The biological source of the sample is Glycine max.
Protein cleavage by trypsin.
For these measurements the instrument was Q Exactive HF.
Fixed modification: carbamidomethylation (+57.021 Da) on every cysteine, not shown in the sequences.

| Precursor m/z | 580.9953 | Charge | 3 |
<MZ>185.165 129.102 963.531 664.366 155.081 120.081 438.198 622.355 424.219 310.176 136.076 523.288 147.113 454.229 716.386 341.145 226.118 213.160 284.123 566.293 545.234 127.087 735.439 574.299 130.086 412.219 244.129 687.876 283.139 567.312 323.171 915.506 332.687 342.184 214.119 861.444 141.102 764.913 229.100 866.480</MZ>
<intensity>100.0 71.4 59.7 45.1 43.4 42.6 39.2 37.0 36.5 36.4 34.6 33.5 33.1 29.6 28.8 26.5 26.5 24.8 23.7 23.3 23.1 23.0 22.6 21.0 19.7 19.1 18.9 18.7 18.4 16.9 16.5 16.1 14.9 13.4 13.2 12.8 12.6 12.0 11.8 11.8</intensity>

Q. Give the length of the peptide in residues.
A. Peptide length = 16 residues.

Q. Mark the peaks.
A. y1+ +K at 147.11; y2+ +Y at 310.18; y3+ +N at 424.22; y4+ +V at 523.29; y5+ +V at 622.36; y6+ +I at 735.44; y7+ +M at 866.48; y8+ +P at 963.53; y12++ at 687.88; y13++ +G at 716.39; y14++ +P at 764.91; b2+ +VI at 213.16; y1-H2O+ at 129.10; y1-NH3+ at 130.09; a2+ at 185.17; int(PG-CO) at 127.09; int(PG) at 155.08; int(VN) at 214.12; int(GPA) at 226.12; int(PM) at 229.10; int(DK) at 244.13; int(PAD) at 284.12; int(PGPA) at 323.17; int(GPAD) at 341.15; int(PMI) at 342.18; int(PADK) at 412.22; int(PGPAD) at 438.20; int(PGPADK) at 566.29; imm. Y at 136.08

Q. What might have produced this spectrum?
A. VIPGPADKPMIVVNYK [0.99]